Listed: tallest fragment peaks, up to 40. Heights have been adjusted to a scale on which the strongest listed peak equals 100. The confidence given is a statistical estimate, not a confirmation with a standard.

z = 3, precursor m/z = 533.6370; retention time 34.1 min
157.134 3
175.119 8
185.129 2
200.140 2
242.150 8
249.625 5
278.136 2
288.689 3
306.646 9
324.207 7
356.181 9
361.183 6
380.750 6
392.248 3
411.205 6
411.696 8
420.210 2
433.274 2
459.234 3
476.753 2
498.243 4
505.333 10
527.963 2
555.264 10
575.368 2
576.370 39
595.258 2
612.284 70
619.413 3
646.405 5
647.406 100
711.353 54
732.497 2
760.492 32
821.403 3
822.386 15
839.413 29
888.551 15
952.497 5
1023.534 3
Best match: [+304.2071]-SLAALQVGGHGER
Match confidence: confident
Modifications: a TMTpro tag on the N-terminus | Elemental formula: C62[13C]7H116N20[15N]2O21 | Monoisotopic mass: 1597.8861 Da | Matched intensity: 94% | Backbone bonds with an ion: 11 of 12 | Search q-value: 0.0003 | Order taken from the database: G11-E12
Peak annotations:
157.134  LA-CO internal
175.119  y1
185.129  LA internal
242.150  LQ internal
249.625  y4++
278.136  y5++
306.646  y6++
356.181  y7++
361.183  y3
392.248  b1
411.205  y8-H2O++
411.696  y8-NH3++
420.210  y8++
476.753  y9++
498.243  y4
505.333  b2
527.963  parent-NH3+++
555.264  y5
576.370  b3
595.258  y6-NH3
612.284  y6
619.413  a4
647.406  b4
711.353  y7
732.497  a5
760.492  b5
821.403  y8-H2O
822.386  y8-NH3
839.413  y8
888.551  b6
952.497  y9
1023.534  y10

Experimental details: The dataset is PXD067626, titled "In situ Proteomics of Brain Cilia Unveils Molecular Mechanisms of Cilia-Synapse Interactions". The analysed material came from Mus musculus. Recorded for this sample: extract: streptavidin-enriched biotinylated proteins; fraction: fraction 7. Proteins were digested with trypsin. Fragmentation was done with HCD.